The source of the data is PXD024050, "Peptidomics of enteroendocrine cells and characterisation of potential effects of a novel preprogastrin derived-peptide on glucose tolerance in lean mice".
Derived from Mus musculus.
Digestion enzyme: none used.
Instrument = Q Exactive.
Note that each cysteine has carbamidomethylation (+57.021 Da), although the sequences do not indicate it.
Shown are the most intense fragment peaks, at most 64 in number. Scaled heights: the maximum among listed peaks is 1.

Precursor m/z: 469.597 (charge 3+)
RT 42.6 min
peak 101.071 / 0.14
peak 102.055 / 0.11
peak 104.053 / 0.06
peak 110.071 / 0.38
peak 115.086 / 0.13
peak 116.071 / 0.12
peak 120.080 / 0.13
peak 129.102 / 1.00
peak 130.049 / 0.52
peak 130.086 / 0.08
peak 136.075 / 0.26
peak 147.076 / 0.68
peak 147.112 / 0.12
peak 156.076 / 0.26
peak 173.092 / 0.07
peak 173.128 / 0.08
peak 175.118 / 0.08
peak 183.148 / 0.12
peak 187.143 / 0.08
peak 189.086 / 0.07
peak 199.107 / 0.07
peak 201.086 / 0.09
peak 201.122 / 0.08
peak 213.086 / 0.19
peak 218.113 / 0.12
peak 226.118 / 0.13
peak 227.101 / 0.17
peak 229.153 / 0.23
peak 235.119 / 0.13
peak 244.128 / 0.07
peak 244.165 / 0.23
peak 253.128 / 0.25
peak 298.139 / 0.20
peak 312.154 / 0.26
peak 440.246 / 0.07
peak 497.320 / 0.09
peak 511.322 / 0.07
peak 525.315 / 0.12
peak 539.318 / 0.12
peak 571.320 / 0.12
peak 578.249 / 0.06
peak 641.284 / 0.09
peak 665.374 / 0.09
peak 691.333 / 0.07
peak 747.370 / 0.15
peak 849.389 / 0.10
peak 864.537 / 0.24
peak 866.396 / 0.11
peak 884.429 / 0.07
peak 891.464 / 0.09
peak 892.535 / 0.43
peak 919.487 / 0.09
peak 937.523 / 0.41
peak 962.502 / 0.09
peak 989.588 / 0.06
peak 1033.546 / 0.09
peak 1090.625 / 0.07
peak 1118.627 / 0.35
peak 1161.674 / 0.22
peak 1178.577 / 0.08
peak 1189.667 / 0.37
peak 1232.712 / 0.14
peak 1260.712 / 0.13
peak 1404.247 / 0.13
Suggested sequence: KVASRPGPVPEAAQ [0.90]
Mods: none; Chemical formula: C61H103N19O19; Explained intensity: 36%; Bond coverage: 5 of 13; Protein: Myosin-14 (Myh14, Q6URW6); Protein positions: 12-25; Taxon: Mus musculus; Neutral mass: 1405.769 Da; Residues whose order the peaks leave open: K1-V9
What each peak is:
imm(Q) 101.07
imm(E) 102.06
y1-NH3 130.05
y1 147.08
y2-NH3 201.09
y2 218.11
internal PEA 298.14
b5-NH3 525.32
a9 864.54
b9 892.54
b10 989.59
b11 1118.63
a12 1161.67
b12 1189.67
a13 1232.71
b13 1260.71